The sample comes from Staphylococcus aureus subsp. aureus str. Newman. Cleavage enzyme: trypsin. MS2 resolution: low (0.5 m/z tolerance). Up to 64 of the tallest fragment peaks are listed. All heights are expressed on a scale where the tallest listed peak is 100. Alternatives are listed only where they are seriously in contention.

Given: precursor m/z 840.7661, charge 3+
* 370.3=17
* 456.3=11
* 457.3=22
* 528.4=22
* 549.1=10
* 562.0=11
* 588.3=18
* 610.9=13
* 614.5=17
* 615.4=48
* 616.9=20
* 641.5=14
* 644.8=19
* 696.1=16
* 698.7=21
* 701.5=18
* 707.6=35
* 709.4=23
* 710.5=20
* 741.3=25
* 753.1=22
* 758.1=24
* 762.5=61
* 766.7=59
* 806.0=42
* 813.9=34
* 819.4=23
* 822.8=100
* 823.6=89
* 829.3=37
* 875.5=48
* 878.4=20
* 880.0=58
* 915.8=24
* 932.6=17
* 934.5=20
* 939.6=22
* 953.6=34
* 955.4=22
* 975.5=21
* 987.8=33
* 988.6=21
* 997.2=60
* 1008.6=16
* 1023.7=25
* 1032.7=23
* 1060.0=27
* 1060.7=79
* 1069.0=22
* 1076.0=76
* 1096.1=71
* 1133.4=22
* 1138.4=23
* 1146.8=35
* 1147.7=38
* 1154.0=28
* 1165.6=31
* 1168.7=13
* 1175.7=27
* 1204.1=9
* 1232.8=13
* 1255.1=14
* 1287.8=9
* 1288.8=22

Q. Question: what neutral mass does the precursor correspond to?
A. 2519.276 Da [(m/z − 1.00728) × 3].

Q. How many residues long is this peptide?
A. 22 residues long.

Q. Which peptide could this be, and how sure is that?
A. IIDYC(cam)TENR(+10)LPFILFSASGGAR(+10)
Chance of being right: 99%

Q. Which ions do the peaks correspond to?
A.
- y4, 370.3
- y5, 457.3
- y6, 528.4
- b9++, 588.3
- y7, 615.4
- y12++, 616.9
- b10++, 644.8
- b12-H2O++, 758.1
- y8, 762.5
- b12++, 766.7
- y15++, 813.9
- y9, 875.5
- y16++ or b7-NH3, 878.4
- b14++, 880.0
- b15++, 953.6
- y10, 988.6
- b16++, 997.2
- y18++, 1008.6
- b17-H2O++, 1023.7
- b17++, 1032.7
- b18++, 1076.0
- b20++, 1133.4
- y20++, 1147.7
- b21++, 1168.7
- b9, 1175.7
- y21++, 1204.1
- y12, 1232.8
- b10, 1288.8

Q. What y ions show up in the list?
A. y4, y5, y6, y7, y8, y9, y10, y12, y15, y18, y20 and y21.

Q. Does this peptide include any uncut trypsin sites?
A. There are none.

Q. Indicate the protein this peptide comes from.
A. Acetyl-coenzyme A carboxylase carboxyl transferase subunit beta (accD, A6QHN5), residues 148 to 169.